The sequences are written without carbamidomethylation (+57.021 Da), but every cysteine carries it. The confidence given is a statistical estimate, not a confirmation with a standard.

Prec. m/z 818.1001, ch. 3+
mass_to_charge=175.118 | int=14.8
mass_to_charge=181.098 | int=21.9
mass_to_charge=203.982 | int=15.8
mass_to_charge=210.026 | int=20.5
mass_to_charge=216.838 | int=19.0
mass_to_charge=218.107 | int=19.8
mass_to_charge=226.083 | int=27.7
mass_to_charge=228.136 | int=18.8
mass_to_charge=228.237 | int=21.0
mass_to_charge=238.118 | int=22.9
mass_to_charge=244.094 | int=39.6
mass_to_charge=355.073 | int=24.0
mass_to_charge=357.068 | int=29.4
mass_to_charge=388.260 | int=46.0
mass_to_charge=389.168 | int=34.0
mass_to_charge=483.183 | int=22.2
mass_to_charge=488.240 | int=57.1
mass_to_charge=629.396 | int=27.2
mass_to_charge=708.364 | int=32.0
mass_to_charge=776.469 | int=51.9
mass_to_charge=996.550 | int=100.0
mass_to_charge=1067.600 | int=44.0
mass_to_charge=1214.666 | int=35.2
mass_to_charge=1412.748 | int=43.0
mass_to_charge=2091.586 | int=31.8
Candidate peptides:
  NEGAGALLTGVGPTFAGYFLQGALK [90%]
Precursor error: -0.5 ppm
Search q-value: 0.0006
Protein: Mitochondrial phosphate carrier protein (FUG_LOCUS55219, A0A4U9EVN5)
Fragment ions: 226.083 = b2-H2O, 244.094 = b2, 388.260 = y4, 483.183 = b6-NH3, 629.396 = y6, 708.364 = b8-H2O, 776.469 = y7, 996.550 = y9, 1067.600 = y10, 1214.666 = y11, 1412.748 = y13

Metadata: The sample is from Fusarium graminearum. Recorded for this sample: extract: stress granule-enriched fraction. Protease for the digest: trypsin. Instrument | Q Exactive.